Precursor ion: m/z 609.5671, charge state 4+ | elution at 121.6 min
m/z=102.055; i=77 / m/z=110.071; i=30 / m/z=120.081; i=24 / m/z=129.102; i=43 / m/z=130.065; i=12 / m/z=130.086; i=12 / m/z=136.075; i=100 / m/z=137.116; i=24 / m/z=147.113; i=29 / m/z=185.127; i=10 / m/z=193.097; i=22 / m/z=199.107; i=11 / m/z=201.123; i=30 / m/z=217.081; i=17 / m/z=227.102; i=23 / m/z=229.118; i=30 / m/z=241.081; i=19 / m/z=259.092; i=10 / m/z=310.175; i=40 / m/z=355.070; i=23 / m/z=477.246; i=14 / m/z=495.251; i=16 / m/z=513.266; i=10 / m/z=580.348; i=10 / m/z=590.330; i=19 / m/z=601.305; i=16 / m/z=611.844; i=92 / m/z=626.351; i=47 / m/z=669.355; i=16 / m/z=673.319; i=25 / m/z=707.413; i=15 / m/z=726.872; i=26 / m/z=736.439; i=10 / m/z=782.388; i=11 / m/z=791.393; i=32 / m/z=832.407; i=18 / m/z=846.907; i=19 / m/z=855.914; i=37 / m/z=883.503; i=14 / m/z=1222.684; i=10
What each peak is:
| m/z | ion |
|---|---|
| 147.113 | y1+ |
| 310.175 | y2+ |
| 736.439 | y6+ |
| 883.503 | y7+ |
| 1222.684 | y10+ |
| 611.844 | y10++ |
| 669.355 | y11++ |
| 726.872 | y12++ |
| 791.393 | y13++ |
| 855.914 | y14++ |
| 513.266 | b5+ |
| 626.351 | b6+ |
| 129.102 | y1-H2O+ |
| 130.086 | y1-NH3+ |
| 782.388 | y13-H2O++ |
| 846.907 | y14-H2O++ |
| 495.251 | b5-H2O+ |
| 707.413 | b7-H2O+ |
| 102.055 | a1+ |
| 199.107 | internal PT |
| 201.123 | internal VE-CO |
| 227.102 | internal PE |
| 229.118 | internal VE |
| 241.081 | internal EE-H2O |
| 259.092 | internal EE |
| 120.081 | immonium F |
| 136.075 | immonium Y |
Possible peptides:
  EGKPTIVEEDDPELFKQAVYK | secure, 99%
PTMs: none; Elemental formula: C110H171N25O37; Theoretical neutral mass: 2434.2268 Da; Error: +5.1 ppm; Bond coverage: 11 of 20; Source protein: DnaJ homolog subfamily C member 8 (DNAJC8, O75937); Residues: 144-164; Protein's organism: Homo sapiens; Precursor neutral mass: 2434.239 Da; Stretches of unproven order: E1-T5, P12-L14, K16-V19

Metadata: The material is from Homo sapiens. Experimental condition: material: prostate tissue (FFPE radical prostatectomy); extract: whole cell protein extract, SAX fractionated; method: Super-SILAC spike-in reference, Q Exactive. enzyme=trypsin. Peptides were fragmented with HCD.